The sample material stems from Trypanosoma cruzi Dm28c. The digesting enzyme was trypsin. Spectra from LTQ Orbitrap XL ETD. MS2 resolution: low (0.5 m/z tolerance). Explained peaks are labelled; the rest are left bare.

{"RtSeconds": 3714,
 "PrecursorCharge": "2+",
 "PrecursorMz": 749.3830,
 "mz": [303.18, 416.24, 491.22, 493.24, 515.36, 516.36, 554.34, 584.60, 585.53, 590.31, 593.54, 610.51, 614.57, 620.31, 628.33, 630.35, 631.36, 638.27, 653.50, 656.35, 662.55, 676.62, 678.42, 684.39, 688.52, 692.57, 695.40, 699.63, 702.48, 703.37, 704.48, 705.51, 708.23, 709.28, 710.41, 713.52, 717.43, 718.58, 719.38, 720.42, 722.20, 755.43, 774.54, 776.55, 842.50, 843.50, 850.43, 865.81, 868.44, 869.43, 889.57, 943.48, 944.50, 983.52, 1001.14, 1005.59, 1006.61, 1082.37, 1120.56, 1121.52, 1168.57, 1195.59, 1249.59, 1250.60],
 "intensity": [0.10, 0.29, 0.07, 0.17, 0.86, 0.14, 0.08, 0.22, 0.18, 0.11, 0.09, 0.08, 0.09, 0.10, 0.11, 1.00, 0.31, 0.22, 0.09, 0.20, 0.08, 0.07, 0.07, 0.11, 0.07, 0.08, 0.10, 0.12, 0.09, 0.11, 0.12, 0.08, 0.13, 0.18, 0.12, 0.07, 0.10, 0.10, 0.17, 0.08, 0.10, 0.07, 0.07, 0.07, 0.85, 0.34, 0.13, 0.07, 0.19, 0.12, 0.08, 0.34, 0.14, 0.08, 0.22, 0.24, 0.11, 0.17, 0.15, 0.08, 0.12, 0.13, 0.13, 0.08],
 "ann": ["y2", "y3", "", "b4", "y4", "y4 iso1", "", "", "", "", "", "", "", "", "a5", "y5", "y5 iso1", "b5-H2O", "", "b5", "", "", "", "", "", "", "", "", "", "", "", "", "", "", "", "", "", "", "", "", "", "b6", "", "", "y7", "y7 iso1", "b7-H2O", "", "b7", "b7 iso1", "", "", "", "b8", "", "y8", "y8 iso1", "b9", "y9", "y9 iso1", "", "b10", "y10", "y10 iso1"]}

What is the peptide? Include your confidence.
{"FTEDYVIDVLQR": "99%"}

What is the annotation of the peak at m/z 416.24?
Peak at m/z 416.24, assigned y3: the last 3 residues (LQR), charge 1+.

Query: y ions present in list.
y2, y3, y4, y5, y7, y8, y9 and y10.

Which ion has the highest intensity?
mz=630.35; ion=y5; description=the last 5 residues (DVLQR), charge 1+